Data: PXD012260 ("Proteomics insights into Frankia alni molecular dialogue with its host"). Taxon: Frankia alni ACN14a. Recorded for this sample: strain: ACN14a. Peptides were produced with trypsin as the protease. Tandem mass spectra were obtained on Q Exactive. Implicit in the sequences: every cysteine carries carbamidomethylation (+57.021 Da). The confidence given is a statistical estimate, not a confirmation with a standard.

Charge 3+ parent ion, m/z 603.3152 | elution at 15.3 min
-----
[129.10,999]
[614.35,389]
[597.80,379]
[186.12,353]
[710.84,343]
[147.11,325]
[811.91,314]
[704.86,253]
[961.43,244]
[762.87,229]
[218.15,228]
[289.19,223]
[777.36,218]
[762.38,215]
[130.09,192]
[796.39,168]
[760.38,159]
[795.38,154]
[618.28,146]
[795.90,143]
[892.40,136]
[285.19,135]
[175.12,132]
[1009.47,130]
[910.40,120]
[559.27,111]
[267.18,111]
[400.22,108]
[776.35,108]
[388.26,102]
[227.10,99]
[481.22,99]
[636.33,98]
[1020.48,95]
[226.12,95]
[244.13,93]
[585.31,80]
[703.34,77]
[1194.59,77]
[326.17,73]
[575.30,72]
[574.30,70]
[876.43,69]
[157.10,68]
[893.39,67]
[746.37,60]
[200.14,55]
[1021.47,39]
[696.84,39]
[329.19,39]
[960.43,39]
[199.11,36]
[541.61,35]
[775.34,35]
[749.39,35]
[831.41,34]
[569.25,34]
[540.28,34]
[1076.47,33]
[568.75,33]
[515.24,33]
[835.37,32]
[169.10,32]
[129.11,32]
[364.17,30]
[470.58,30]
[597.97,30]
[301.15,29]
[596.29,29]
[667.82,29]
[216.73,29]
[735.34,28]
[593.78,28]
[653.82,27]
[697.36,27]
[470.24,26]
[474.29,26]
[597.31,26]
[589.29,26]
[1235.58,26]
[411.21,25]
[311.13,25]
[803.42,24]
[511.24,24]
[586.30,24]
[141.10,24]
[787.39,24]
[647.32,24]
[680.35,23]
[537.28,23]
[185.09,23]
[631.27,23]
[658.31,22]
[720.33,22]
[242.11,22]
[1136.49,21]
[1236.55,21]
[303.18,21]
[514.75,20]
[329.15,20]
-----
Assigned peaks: y1 = 147.11, y2 = 218.15, y3 = 289.19, y4 = 388.26, y6 = 614.35, y12++ = 636.33, y13++ = 704.86, y14++ = 762.38, y15++ = 811.91, y15+++ = 541.61, b2 = 186.12, b3 = 285.19, b4 = 400.22, b5 = 537.28, b10++ = 540.28, b11 = 1194.59, b11++ = 597.80, b13++ = 710.84, b14++ = 760.38, b15++ = 795.90, b16++ = 831.41, y1-H2O = 129.10, y1-NH3 = 130.09, y2-H2O = 200.14, b2-NH3 = 169.10, b3-H2O = 267.18, precursor-H2O+++ = 597.31, int(PE-CO) = 199.11, int(PE) = 227.10, int(PEV) = 326.17, imm. R = 129.11, y14++ isotope = 762.87
Leading candidate: GKVDHALRSDDPEVAAK
Confidence: 99%
Modified residues: none
Matched intensity: 60%
Backbone bonds with an ion: 10 of 16
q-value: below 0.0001
Species: Frankia alni
Measured neutral mass: 1806.924 Da